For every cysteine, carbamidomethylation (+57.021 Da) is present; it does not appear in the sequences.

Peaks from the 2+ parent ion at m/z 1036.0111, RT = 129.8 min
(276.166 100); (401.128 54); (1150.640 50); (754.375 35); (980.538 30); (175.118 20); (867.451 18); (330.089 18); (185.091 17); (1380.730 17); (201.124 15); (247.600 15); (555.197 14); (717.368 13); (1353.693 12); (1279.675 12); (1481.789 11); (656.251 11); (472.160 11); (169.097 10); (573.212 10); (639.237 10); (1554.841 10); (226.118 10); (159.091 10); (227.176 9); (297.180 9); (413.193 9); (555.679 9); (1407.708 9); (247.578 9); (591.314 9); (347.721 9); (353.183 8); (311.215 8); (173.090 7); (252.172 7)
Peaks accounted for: 175.118 = y1 +R, 276.166 = y2 +T, 591.314 = y5 +SLD, 754.375 = y6 +Y, 867.451 = y7 +I, 980.538 = y8 +L, 1150.640 = y10 +GL, 1279.675 = y11 +E, 1380.730 = y12 +T, 1481.789 = y13 +T, 173.090 = int AT, 201.124 = int SL, 227.176 = int LL, 159.091 = immonium W
First choice: CWAATTTEGLLIYSLDTR
Confidence in the match: 98%
Modified residues: only the fixed ones | Elemental formula: C91H143N23O30S | Backbone bonds with an ion: 10 of 17 | Taxon: Homo sapiens

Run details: Sample origin: Homo sapiens. Experimental condition: strain: HBLAK; material: cultured cells; genotype: empty vector control; health: benign urothelial; medium: CnT-Prime epithelial culture medium. The protein sample was treated with trypsin for digestion. Peptides were fragmented with HCD and the spectra were recorded on Q Exactive.